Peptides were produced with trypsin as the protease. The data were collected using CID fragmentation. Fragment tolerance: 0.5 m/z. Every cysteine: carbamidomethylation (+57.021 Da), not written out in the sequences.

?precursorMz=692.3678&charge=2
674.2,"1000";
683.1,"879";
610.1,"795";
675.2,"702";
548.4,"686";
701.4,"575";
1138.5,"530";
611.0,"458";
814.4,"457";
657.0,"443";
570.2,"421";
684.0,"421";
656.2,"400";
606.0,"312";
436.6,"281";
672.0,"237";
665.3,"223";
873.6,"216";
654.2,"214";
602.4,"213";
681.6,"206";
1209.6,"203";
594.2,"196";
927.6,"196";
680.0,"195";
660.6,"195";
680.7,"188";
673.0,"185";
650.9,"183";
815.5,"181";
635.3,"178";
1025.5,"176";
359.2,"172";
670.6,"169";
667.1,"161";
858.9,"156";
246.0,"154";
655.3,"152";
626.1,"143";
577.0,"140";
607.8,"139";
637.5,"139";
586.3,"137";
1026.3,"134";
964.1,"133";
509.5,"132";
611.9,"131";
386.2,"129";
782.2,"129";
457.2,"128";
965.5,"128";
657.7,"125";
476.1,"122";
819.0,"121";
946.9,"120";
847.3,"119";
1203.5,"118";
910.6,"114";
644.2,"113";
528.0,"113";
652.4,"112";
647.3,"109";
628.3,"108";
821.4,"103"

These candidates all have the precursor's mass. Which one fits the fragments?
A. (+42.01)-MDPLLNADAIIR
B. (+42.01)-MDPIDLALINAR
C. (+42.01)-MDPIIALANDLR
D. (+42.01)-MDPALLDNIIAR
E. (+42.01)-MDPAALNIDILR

Option D. b and y ions with a match: 5 for A, 8 for B, 7 for C, 15 for D and 7 for E.

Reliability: firm
Peak annotations: 246.0 y2 | 359.2 y3 | 386.2 b3 | 457.2 b4 | 548.4 y10^2 | 570.2 b5 | 586.3 y5 | 606.0 y11^2 | 665.3 b6-18 | 683.1 p-18^2 | 701.4 y6 | 814.4 y7 | 815.5 y7+i | 927.6 y8 | 1025.5 b9 | 1026.3 b9+i | 1138.5 b10 | 1209.6 b11